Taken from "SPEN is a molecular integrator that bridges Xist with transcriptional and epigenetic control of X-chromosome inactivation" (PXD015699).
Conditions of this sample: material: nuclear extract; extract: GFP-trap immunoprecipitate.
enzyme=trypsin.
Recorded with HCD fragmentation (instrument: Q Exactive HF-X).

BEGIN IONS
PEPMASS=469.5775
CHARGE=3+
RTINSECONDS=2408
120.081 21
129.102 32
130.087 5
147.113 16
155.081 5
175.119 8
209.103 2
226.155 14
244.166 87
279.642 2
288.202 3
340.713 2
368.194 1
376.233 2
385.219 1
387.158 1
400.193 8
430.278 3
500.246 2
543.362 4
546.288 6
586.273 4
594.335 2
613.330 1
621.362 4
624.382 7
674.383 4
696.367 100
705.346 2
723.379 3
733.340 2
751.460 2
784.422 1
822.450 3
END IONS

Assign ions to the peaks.
120.081 is immonium F, 175.119 is y1, 288.202 is y2, 400.193 is b4, 546.288 is y4, 586.273 is b5, 674.383 is y5, 705.346 is a6, 733.340 is b6

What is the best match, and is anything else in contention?
1. RAGDWFKEELR | very high